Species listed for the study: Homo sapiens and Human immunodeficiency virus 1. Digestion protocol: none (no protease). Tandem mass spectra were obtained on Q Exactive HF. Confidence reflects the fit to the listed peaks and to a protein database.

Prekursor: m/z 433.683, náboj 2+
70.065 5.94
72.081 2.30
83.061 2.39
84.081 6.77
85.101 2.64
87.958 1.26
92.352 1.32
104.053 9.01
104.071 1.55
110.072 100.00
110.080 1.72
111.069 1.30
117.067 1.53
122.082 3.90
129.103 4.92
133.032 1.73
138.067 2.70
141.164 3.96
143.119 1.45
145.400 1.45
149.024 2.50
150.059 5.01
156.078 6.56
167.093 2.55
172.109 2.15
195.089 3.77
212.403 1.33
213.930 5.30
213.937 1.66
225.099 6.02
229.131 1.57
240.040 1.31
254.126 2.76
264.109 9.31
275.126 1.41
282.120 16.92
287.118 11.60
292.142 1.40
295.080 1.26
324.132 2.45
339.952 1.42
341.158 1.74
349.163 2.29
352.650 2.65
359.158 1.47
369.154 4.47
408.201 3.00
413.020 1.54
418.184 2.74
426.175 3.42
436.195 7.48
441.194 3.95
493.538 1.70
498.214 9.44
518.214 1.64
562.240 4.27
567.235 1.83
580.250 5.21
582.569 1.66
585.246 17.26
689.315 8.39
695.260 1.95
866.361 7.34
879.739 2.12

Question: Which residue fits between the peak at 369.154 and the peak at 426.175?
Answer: Observed 57.021, residue mass 57.021, matched to glycine (G).

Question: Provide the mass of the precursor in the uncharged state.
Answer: Mass (neutral) 865.351 Da, computed as (m/z − 1.00728) × 2.

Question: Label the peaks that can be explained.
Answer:
| m/z | ion |
|---|---|
| 70.065 | Imm-P |
| 104.053 | Imm-M |
| 110.072 | Imm-H |
| 117.067 | a2 |
| 150.059 | y1 |
| 167.093 | int(GH-CO) |
| 195.089 | int(GH) |
| 225.099 | int(HS) |
| 254.126 | a3 |
| 264.109 | b3-H2O |
| 282.120 | b3 |
| 287.118 | y2 |
| 292.142 | int(PGH) |
| 341.158 | a4 |
| 349.163 | int(GPGH) |
| 352.650 | y7-H2O++ |
| 359.158 | b8++ |
| 369.154 | b4 |
| 426.175 | b5 |
| 441.194 | y4 |
| 498.214 | y5 |
| 562.240 | b7-H2O |
| 567.235 | y6-H2O |
| 580.250 | b7 |
| 585.246 | y6 |
| 866.361 | p |

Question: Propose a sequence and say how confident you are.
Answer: SGHSGPGHM (99%)

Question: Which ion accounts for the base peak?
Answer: m/z: 110.072 | Ion: Imm-H | Description: the immonium ion of histidine

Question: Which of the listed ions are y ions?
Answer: y1, y2, y4, y5 and y6.

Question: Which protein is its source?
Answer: Scaffold attachment factor B1 (SAFB, Q15424, Homo sapiens), residues 857 to 865.